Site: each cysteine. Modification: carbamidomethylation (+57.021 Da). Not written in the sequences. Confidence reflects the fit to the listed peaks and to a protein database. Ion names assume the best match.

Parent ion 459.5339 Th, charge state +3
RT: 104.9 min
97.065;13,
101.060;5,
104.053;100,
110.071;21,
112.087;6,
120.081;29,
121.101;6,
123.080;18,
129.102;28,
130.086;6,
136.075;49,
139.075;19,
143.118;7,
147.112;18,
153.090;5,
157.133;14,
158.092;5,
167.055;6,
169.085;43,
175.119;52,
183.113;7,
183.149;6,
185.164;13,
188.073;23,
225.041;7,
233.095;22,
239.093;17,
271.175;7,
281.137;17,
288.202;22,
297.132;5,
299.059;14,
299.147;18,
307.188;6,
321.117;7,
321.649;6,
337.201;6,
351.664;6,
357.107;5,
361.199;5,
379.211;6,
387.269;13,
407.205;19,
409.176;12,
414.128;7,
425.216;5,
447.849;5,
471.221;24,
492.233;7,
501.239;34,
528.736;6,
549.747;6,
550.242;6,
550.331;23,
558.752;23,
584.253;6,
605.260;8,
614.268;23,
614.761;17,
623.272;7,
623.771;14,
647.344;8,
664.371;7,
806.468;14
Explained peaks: immonium M (104.053), immonium R-NH3 (112.087), immonium Y (136.075), y1-NH3 (158.092), y1 (175.119), a2 (233.095), y2-NH3 (271.175), y2 (288.202), y3 (387.269), y6^2+ (409.176), y8-H2O^2+ (492.233), y8^2+ (501.239), y9-H2O^2+ (549.747), y9-NH3^2+ (550.242), y4 (550.331), y9^2+ (558.752), y10-H2O^2+ (614.268), y10-NH3^2+ (614.761), y10^2+ (623.272), y5-NH3 (647.344), y5 (664.371)
Best match: MEDALDNYVIR and a calcium ion in place of two protons (+37.947 Da), position not fixed by the fragments (good, 90%)
From protein: Propionyl-CoA carboxylase alpha chain, mitochondrial (Pcca, Q91ZA3)
Organism: Mus musculus
Neutral mass: 1375.580 Da

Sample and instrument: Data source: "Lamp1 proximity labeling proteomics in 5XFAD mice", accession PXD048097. Source species: Mus musculus. Proteolytic enzyme: trypsin. Instrument and fragmentation method: Q Exactive, HCD.